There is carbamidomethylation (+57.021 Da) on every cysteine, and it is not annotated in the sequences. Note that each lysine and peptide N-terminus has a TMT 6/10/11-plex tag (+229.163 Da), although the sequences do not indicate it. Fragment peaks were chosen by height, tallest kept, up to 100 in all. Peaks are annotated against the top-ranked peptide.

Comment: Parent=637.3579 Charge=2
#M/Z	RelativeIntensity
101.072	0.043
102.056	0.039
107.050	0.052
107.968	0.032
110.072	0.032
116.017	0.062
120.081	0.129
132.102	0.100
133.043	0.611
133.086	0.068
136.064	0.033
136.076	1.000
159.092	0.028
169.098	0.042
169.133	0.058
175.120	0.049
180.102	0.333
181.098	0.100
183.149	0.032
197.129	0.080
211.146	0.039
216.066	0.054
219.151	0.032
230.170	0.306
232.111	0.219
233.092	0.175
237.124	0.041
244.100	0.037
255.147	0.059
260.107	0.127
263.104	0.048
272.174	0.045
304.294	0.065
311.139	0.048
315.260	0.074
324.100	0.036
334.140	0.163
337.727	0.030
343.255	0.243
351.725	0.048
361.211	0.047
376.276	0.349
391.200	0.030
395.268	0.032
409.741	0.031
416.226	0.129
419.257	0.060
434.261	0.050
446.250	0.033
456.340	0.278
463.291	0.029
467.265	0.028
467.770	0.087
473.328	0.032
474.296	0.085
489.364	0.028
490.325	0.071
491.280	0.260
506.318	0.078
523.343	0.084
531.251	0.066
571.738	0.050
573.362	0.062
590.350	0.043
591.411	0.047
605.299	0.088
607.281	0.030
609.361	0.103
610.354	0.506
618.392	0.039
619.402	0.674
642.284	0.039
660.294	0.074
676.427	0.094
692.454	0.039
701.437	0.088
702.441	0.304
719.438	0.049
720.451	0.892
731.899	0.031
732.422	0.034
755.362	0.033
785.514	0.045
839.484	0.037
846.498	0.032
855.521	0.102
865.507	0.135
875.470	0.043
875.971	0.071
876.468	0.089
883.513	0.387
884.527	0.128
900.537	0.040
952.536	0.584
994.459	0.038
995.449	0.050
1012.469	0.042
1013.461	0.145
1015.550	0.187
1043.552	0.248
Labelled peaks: 136.076 (Y immonium), 720.451 (b4), 619.402 (b3), 133.043 (C(cam) immonium), 883.513 (b5), 230.170 (intact tag), 702.441 (b4-H2O), 456.340 (b2), 1043.552 (b6), 343.255 (b1), 1015.550 (a6), 865.507 (b5-H2O), 855.521 (a5), 132.102 (y1), 315.260 (a1), 591.411 (a3), 692.454 (a4), 391.200 (y3)
Interpretation: LLYTYCVI (confidence 0.98)
Modifications: only the fixed ones | Molecular formula: C58[13C]4H97N10[15N]O15S | Precursor mass error: +1.7 ppm | Share of listed intensity explained: 46% | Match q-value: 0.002 | Protein match: General transcription factor IIIC subunit 3 (Gtf3c3, D4A7Q9) | Taxon: Rattus norvegicus | Residues the ladder does not order: none

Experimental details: The analysed material came from Rattus norvegicus. Recorded for this sample: material: adenohypophysis; multiplexed conditions: negative control and GnRH (gonadorelin) treated. The peptides come from proteins digested with trypsin. The instrument in this experiment was Q Exactive HF; ions were fragmented by HCD.